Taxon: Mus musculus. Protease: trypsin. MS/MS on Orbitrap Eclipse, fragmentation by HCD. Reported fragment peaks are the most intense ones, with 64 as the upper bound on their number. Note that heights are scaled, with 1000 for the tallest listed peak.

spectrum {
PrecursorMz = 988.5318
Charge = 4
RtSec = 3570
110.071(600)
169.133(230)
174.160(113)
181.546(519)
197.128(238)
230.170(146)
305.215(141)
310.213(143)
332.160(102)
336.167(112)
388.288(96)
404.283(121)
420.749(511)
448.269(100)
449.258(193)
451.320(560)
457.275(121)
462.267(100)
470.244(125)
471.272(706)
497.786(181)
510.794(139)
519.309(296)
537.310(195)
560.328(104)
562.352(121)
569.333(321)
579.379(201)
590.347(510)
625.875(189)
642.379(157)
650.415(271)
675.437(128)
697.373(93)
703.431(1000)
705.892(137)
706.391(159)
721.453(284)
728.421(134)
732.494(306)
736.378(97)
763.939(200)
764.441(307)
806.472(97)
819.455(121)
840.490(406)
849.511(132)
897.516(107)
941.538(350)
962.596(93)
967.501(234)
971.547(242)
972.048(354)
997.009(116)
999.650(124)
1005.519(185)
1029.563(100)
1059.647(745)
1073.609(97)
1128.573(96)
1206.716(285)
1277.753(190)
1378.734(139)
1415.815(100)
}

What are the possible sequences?
[TMTpro]-VDAIHTPVLC[Carbamidomethyl]LNAADDPFSPVHAFPLQAAQK[TMTpro]
Match confidence: 99%

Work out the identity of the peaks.
immonium H = 110.071, internal PV-CO = 169.133, internal PV = 197.128, intact tag = 305.215, internal PVL = 310.213, internal PFS = 332.160, internal HTP = 336.167, b1 = 404.283, b5++ = 420.749, y1 = 451.320, b6-H2O++ = 462.267, internal PVLC[Carbamidomethyl] = 470.244, b6++ = 471.272, b7-H2O++ = 510.794, b2 = 519.309, b8-H2O++ = 560.328, a3 = 562.352, b8++ = 569.333, y2 = 579.379, b3 = 590.347, b9++ = 625.875, y3 = 650.415, a4 = 675.437, internal PVLC[Carbamidomethyl]LN = 697.373, b4 = 703.431, b10++ = 705.892, b10++ M+1 = 706.391, y4 = 721.453, b12++ = 819.455, b5 = 840.490, y5 = 849.511, b6 = 941.538, y6 = 962.596, y15++ = 971.547, y15++ M+1 = 972.048, b16-NH3++ = 997.009, b16++ = 1005.519, y7 = 1059.647, y8 = 1206.716, y9 = 1277.753

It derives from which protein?
Protein ABHD1 (Abhd1, Q9QZC8), residues 322 to 352.

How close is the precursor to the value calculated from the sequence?
A theoretical m/z of 988.5325 puts the error at -0.7 ppm.